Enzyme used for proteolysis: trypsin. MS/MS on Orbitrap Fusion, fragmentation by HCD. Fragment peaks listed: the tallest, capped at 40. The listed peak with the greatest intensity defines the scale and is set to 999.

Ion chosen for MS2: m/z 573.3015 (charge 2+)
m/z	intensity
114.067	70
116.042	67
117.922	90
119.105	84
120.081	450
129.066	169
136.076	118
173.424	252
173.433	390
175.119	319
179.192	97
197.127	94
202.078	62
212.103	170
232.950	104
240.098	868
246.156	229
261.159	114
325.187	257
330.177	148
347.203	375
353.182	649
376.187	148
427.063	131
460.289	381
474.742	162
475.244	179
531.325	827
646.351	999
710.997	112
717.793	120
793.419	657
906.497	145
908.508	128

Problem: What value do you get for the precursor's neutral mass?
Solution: The value is 1144.588 Da, the product of (m/z − 1.00728) and 2.

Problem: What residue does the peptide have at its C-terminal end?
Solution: Residue: arginine (R).

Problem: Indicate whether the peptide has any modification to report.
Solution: Modified: yes (cyclisation to pyroglutamate on the N-terminus).

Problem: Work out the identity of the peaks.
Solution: 175.12 -> y(1); 246.16 -> y(2); 347.20 -> y(3); 460.29 -> y(4); 531.33 -> y(5); 646.35 -> y(6); 793.42 -> y(7); 906.50 -> y(8); 240.10 -> b(2); 353.18 -> b(3); 330.18 -> y(3)-NH3; 212.10 -> a(2); 325.19 -> a(3); 261.16 -> internal LF; 376.19 -> internal LFD; 120.08 -> Imm-F

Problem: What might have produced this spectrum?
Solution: (pyro)-QQLFDALTAR
Certainty: very strong, 99%